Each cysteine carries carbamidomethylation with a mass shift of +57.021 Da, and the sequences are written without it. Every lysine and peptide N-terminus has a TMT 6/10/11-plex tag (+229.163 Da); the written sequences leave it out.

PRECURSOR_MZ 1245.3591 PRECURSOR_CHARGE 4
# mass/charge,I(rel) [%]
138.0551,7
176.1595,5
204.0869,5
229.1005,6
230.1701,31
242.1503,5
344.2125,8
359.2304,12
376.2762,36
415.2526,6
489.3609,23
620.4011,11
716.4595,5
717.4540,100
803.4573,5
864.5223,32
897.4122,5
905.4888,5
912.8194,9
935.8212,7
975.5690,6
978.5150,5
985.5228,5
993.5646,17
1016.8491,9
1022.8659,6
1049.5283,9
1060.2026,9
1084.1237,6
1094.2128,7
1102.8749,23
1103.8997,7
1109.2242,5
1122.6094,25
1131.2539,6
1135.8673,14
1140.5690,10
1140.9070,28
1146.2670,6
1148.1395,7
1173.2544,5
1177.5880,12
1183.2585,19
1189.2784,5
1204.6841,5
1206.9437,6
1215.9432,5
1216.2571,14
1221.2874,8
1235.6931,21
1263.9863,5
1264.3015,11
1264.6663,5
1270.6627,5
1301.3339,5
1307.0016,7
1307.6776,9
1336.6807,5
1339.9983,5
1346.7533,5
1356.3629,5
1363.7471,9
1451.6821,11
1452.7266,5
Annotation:
376.2762: y1
489.3609: y2
620.4011: y3
717.4540: y4
359.2304: y4++
864.5223: y5
993.5646: y6
1122.6094: y7
1235.6931: y8
1363.7471: y9
344.2125: b1
415.2526: b2
1451.6821: b11
229.1005: int. PM
242.1503: int. LQ
230.1701: tag ion
Suggested sequence: NASTSFQELEDKKELS[+79.9663]EES[+79.9663]EDEELQLEEFPMLK 15%; NAS[+79.9663]TS[+79.9663]FQELEDKKELSEESEDEELQLEEFPMLK 15%; NAS[+79.9663]TSFQELEDKKELS[+79.9663]EESEDEELQLEEFPMLK 10%; NAS[+79.9663]TSFQELEDKKELSEES[+79.9663]EDEELQLEEFPMLK 10%
Measured neutral mass: 4977.407 Da

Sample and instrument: In terms of species, the sample is from Rattus norvegicus. Sample details: strain: INS-1E; material: cell lysate; medium: Krebs-Ringer bicarbonate HEPES buffer; extract: TiO2 phosphopeptide-enriched; multiplexed conditions: high glucose 16.7 mM and low glucose 2.5 mM at 5, 30 and 60 min. Digested with trypsin. MS/MS acquired on LTQ Orbitrap Elite.